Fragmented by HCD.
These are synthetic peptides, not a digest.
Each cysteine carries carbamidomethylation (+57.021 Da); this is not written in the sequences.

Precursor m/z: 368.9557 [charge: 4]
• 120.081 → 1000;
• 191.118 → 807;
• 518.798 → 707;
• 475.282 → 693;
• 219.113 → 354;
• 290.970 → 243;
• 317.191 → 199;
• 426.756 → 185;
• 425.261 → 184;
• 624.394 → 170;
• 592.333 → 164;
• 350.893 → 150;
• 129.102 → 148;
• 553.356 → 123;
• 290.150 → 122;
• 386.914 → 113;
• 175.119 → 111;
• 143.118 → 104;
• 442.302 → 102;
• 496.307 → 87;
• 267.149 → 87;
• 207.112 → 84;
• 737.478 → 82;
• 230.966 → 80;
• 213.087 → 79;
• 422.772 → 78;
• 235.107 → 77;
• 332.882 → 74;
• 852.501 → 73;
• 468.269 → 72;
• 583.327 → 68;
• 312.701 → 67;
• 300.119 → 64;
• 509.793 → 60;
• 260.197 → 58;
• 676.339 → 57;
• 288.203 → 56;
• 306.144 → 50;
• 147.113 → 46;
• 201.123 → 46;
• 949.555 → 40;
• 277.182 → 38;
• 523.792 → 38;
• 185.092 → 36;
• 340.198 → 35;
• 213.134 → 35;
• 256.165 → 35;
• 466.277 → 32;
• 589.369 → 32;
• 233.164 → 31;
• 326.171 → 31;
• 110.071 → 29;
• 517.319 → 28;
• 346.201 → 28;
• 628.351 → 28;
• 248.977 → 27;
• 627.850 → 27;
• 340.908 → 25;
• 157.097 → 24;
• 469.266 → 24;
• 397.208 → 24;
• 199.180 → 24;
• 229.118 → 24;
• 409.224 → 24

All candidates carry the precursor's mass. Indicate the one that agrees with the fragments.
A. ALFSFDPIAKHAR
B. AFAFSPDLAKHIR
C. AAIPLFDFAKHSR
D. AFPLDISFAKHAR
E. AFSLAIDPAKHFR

Candidate B.

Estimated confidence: confident
Peak assignments:
110.07 H immonium
120.08 F immonium
157.10 int SP-CO
175.12 y1
185.09 int SP
191.12 a2
201.12 int DL-CO
207.11 int FS-CO
213.09 int PD
213.13 y3^2
219.11 b2
229.12 int DL
235.11 int FS
277.18 y4^2
288.20 y2
290.15 b3
300.12 int SPD
306.14 int AFS
312.70 y5^2
317.19 y8^3
326.17 int PDL
346.20 y9^3
397.21 int PDLA
425.26 y3
426.76 y7^2
466.28 y8-H2O^2
475.28 y8^2
509.79 y9-H2O^2
518.80 y9^2
553.36 y4
583.33 y10-H2O^2
592.33 y10^2
624.39 y5
627.85 y11^2
628.35 y11^2 iso1
737.48 y6
852.50 y7
949.56 y8